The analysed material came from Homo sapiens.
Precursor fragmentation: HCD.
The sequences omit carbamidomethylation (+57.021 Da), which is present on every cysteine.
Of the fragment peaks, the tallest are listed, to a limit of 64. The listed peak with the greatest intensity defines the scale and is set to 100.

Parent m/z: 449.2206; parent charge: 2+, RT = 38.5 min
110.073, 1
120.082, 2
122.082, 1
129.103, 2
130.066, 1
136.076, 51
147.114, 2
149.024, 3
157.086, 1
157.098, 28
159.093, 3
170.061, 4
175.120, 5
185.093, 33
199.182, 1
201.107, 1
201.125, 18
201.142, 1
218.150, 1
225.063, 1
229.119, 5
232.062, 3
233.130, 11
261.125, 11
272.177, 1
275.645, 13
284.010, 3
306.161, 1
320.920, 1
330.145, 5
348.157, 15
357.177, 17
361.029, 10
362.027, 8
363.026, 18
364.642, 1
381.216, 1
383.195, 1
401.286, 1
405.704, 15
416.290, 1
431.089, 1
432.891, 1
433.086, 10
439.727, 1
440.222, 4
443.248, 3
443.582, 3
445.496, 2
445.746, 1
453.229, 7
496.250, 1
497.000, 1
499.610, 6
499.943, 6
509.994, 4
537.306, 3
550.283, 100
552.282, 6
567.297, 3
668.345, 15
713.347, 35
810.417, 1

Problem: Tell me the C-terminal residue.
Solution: Arginine, R.

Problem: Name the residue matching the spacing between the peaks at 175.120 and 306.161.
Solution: The residue matching the gap of 131.041 is methionine (M), residue mass 131.040.

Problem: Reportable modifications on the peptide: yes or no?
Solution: None to report.

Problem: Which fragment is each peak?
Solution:
120.08: imm F
136.08: imm Y
157.10: a2
175.12: y1
185.09: b2
233.13: int(PY-CO)
261.13: int(PY)
275.65: y4^2+
306.16: y2
330.15: b3-H2O
348.16: b3
357.18: y5^2+
405.70: y6^2+
453.23: y3
550.28: y4
713.35: y5

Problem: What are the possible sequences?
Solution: SPYPFMR
Estimated probability: 0.99